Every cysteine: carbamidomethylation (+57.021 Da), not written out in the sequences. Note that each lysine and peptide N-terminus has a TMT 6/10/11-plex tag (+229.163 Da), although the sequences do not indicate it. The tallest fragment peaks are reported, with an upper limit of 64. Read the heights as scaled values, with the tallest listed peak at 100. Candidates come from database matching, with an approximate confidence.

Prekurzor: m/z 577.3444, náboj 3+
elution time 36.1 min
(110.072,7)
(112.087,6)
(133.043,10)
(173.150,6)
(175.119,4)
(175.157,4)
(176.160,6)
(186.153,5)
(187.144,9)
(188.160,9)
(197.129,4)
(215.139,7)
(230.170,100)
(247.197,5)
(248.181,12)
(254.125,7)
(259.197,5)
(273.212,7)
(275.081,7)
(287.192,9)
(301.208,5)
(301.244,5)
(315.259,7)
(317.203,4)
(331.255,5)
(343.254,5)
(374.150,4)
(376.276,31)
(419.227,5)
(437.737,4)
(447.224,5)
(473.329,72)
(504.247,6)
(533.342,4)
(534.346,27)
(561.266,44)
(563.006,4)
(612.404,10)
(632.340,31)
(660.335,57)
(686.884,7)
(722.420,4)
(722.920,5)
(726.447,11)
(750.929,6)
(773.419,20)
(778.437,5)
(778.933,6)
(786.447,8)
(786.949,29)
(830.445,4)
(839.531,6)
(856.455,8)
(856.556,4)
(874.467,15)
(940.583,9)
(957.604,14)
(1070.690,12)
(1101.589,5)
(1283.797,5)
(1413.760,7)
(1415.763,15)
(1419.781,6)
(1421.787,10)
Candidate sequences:
#1 GCGGVITLNRPK (99%)
PTMs: only the fixed ones
Molecular formula: C69[13C]8H134N20[15N]2O20S
Precursor mass error: +2.3 ppm
Share of listed intensity explained: 69%
From protein: 3-hydroxyisobutyryl-CoA hydrolase, mitochondrial (Hibch, Q8QZS1)
Location: 43-54
Taxon: Mus musculus
Order not fixed by the main ion series: L8-N9
Ion assignments:
(110.072,7) [none]
(112.087,6) [imm(R-NH3)]
(133.043,10) [imm(C(cam))]
(173.150,6) [none]
(175.119,4) [none]
(175.157,4) [none]
(176.160,6) [none]
(186.153,5) [none]
(187.144,9) [IT-CO internal]
(188.160,9) [none]
(197.129,4) [IT-H2O internal]
(215.139,7) [IT internal]
(230.170,100) [whole tag]
(247.197,5) [none]
(248.181,12) [none]
(254.125,7) [none]
(259.197,5) [a1]
(273.212,7) [none]
(275.081,7) [CGG internal]
(287.192,9) [b1]
(301.208,5) [none]
(301.244,5) [none]
(315.259,7) [none]
(317.203,4) [none]
(331.255,5) [none]
(343.254,5) [none]
(374.150,4) [CGGV internal]
(376.276,31) [y1]
(419.227,5) [a2]
(437.737,4) [none]
(447.224,5) [b2]
(473.329,72) [y2]
(504.247,6) [b3]
(533.342,4) [none]
(534.346,27) [none]
(561.266,44) [b4]
(563.006,4) [none]
(612.404,10) [y3-NH3]
(632.340,31) [a5]
(660.335,57) [b5]
(686.884,7) [none]
(722.420,4) [y11++]
(722.920,5) [y11++ M+1]
(726.447,11) [y4-NH3]
(750.929,6) [none]
(773.419,20) [b6]
(778.437,5) [none]
(778.933,6) [none]
(786.447,8) [none]
(786.949,29) [none]
(830.445,4) [none]
(839.531,6) [y5-NH3]
(856.455,8) [b7-H2O]
(856.556,4) [y5]
(874.467,15) [b7]
(940.583,9) [y6-NH3]
(957.604,14) [y6]
(1070.690,12) [y7]
(1101.589,5) [b9]
(1283.797,5) [y10]
(1413.760,7) [none]
(1415.763,15) [none]
(1419.781,6) [none]
(1421.787,10) [none]

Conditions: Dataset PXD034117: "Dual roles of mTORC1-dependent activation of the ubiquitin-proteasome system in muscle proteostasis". Species: Mus musculus. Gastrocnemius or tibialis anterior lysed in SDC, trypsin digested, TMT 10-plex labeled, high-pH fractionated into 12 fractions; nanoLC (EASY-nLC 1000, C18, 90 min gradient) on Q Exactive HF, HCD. Sample details: material: skeletal muscle. Proteins were cut into peptides with trypsin. Measurements were performed with Q Exactive HF as the instrument.